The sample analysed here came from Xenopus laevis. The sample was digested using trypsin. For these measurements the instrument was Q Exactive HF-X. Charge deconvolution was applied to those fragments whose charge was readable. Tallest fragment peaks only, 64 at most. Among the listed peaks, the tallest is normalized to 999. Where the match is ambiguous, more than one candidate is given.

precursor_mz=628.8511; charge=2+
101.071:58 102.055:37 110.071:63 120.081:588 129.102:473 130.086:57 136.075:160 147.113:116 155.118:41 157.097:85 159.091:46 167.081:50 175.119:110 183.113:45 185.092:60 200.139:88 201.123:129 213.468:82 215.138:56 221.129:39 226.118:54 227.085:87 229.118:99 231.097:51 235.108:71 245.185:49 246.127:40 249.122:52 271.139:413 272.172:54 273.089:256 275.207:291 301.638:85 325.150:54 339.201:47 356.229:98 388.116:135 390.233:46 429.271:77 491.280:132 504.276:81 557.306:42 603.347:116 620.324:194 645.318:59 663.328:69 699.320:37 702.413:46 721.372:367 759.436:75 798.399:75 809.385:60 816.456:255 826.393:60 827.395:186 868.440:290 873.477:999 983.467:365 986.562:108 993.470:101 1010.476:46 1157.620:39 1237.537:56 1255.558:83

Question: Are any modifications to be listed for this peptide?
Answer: None.

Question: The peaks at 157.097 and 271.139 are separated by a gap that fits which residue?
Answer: Observed difference: 114.042. Matching residue: asparagine (N). Residue mass: 114.043.

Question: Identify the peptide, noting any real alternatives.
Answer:
- VGNLGGGVVSIER (prob. 0.99)

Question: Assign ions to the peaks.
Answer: 102.055 Imm-E, 129.102 a2, 157.097 b2, 175.119 y1, 271.139 b3, 504.276 y4, 603.347 y5, 702.413 y6, 759.436 y7, 816.456 y8, 873.477 y9, 986.562 y10, 1157.620 y12

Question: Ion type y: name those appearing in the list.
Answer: y1, y4, y5, y6, y7, y8, y9, y10 and y12.

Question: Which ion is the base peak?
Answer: m/z 873.477 corresponds to y9, i.e. the last 9 residues (GGGVVSIER), charge 1+.